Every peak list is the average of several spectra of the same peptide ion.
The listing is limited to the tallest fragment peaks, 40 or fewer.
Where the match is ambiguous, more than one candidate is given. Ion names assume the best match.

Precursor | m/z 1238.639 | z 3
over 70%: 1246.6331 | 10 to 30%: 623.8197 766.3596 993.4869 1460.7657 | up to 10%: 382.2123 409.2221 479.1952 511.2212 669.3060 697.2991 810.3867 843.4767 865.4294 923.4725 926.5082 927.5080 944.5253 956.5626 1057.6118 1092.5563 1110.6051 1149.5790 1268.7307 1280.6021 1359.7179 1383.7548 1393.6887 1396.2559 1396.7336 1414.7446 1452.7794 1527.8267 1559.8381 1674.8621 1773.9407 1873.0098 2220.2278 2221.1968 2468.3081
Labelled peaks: [(409.2221, "y3 +YAR"), (669.3060, "y5 +ME"), (766.3596, "y6 +P"), (865.4294, "y7 +V"), (993.4869, "y8 +Q"), (1092.5563, "y9 +V"), (1149.5790, "y10 +G"), (1246.6331, "y11 +P"), (623.8197, "y11^2"), (1359.7179, "y12 +L"), (1460.7657, "y13 +T"), (1559.8381, "y14 +V"), (1674.8621, "y15 +D"), (1773.9407, "y16 +V"), (1873.0098, "y17 +V"), (1110.6051, "y20^2 +PHL"), (1452.7794, "y26^2"), (511.2212, "b4"), (697.2991, "b5 +W"), (810.3867, "b6 +L"), (923.4725, "b7 +L"), (1280.6021, "b10 +DNQ"), (1393.6887, "b11 +L"), (2468.3081, "b21"), (382.2123, "internal PGVQ"), (479.1952, "internal YEW")]
Leading candidate: AFYEWLLDNQLTPHLVVDVTLPGVQVPMEYAR
ID confidence: almost certain
Chemical formula: C173H261N41O48S | Matched intensity: 84%

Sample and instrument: The analysed material came from Escherichia coli. Fragmentation mode: HCD.